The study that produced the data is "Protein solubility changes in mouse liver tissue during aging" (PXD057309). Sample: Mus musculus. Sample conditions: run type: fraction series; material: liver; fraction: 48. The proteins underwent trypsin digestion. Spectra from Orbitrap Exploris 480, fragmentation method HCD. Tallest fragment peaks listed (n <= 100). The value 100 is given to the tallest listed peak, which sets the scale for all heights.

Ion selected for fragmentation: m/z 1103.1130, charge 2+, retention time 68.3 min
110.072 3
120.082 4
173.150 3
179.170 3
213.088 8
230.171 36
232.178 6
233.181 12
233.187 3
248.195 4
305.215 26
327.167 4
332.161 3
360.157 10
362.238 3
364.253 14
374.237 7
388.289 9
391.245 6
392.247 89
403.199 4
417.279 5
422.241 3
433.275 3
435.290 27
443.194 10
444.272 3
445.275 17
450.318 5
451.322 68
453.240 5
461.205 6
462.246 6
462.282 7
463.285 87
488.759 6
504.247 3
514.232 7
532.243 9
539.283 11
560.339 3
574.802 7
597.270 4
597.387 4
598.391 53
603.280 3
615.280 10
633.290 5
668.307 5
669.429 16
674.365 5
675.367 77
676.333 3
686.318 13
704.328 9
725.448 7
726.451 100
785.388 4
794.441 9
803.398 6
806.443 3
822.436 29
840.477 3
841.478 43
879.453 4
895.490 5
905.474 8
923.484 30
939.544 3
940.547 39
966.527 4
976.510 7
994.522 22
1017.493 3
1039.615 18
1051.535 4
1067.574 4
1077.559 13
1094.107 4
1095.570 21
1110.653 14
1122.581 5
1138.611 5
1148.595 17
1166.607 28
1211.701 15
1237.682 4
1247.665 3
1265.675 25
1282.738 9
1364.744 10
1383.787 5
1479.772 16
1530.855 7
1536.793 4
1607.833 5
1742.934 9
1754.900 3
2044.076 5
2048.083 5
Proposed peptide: (tmtpro)-SAPDFTATAVVDGAFK(tmtpro)
Estimated confidence: very strong
Mods: a TMTpro tag on the N-terminus and a TMTpro tag on K16 | Formula: C88[13C]14H159N19[15N]4O30 | Theoretical neutral mass: 2204.1974 Da | Error: +6.4 ppm | Matched intensity: 78% | Bonds covered: 15 of 15 | Source protein: Peroxiredoxin-2 (Prdx2, Q61171) | Location: 11-26 | Organism: Mus musculus | Measured neutral mass: 2204.211 Da
Peak identities:
- F immonium, 120.082
- internal-PD, 213.088
- tag ion, 305.215
- internal-PDF, 360.157
- a1+, 364.253
- b1+, 392.247
- a2+, 435.290
- b2-H2O+, 445.275
- y1+, 451.322
- internal-PDFT, 461.205
- b2+, 463.285
- internal-PDFTA, 532.243
- b3+, 560.339
- y2+, 598.391
- internal-PDFTAT, 633.290
- y3+, 669.429
- b4+, 675.367
- y4+, 726.451
- a5+, 794.441
- b5+, 822.436
- y5+, 841.478
- a6+, 895.490
- b6-H2O+, 905.474
- b6+, 923.484
- y6+, 940.547
- a7+, 966.527
- b7-H2O+, 976.510
- b7+, 994.522
- y7+, 1039.615
- a8+, 1067.574
- b8-H2O+, 1077.559
- parent-H2O++, 1094.107
- b8+, 1095.570
- y8+, 1110.653
- a9+, 1138.611
- b9-H2O+, 1148.595
- b9+, 1166.607
- y9+, 1211.701
- a10+, 1237.682
- b10-H2O+, 1247.665
- b10+, 1265.675
- y10+, 1282.738
- b11+, 1364.744
- y11+, 1383.787
- b12+, 1479.772
- y12+, 1530.855
- b13+, 1536.793
- b14+, 1607.833
- y14+, 1742.934
- b15+, 1754.900